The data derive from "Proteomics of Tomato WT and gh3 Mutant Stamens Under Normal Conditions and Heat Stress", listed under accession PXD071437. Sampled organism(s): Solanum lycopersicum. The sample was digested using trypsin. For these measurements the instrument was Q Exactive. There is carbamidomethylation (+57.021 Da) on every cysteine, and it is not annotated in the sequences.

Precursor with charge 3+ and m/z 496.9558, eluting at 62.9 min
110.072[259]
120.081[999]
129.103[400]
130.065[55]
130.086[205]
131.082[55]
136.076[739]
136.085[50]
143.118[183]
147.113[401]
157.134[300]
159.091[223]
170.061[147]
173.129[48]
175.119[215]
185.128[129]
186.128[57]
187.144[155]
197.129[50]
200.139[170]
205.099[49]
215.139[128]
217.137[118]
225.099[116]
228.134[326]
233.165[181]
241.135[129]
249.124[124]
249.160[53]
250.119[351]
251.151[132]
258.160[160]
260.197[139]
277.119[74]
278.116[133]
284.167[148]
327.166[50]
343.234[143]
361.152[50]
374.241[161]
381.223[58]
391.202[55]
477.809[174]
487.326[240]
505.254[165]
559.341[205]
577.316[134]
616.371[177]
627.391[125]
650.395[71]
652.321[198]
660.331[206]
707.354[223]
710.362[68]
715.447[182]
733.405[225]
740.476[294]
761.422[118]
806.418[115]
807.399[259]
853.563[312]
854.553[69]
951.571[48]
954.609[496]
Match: SGINYTIIRPGGLK - 99%
PTMs: none
Monoisotopic mass: 1487.8460 Da
Explained intensity: 34%
Backbone bonds with an ion: 8 of 13
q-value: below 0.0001
Residues the ladder does not order: S1-N4, R9-P10
Annotation:
110.072[259] [unassigned]
120.081[999] [unassigned]
129.103[400] [y_1-H2O]
130.065[55] [unassigned]
130.086[205] [y_1-NH3]
131.082[55] [unassigned]
136.076[739] [immonium Y]
136.085[50] [unassigned]
143.118[183] [unassigned]
147.113[401] [y_1]
157.134[300] [unassigned]
159.091[223] [unassigned]
170.061[147] [unassigned]
173.129[48] [unassigned]
175.119[215] [unassigned]
185.128[129] [unassigned]
186.128[57] [unassigned]
187.144[155] [unassigned]
197.129[50] [unassigned]
200.139[170] [unassigned]
205.099[49] [unassigned]
215.139[128] [unassigned]
217.137[118] [unassigned]
225.099[116] [unassigned]
228.134[326] [internal-GGL]
233.165[181] [unassigned]
241.135[129] [unassigned]
249.124[124] [unassigned]
249.160[53] [unassigned]
250.119[351] [unassigned]
251.151[132] [unassigned]
258.160[160] [unassigned]
260.197[139] [y_2]
277.119[74] [unassigned]
278.116[133] [unassigned]
284.167[148] [unassigned]
327.166[50] [unassigned]
343.234[143] [unassigned]
361.152[50] [unassigned]
374.241[161] [y_4]
381.223[58] [unassigned]
391.202[55] [unassigned]
477.809[174] [y_9²⁺]
487.326[240] [unassigned]
505.254[165] [unassigned]
559.341[205] [y_10²⁺]
577.316[134] [unassigned]
616.371[177] [unassigned]
627.391[125] [y_6]
650.395[71] [unassigned]
652.321[198] [unassigned]
660.331[206] [unassigned]
707.354[223] [unassigned]
710.362[68] [unassigned]
715.447[182] [unassigned]
733.405[225] [unassigned]
740.476[294] [y_7]
761.422[118] [unassigned]
806.418[115] [unassigned]
807.399[259] [unassigned]
853.563[312] [y_8]
854.553[69] [unassigned]
951.571[48] [unassigned]
954.609[496] [y_9]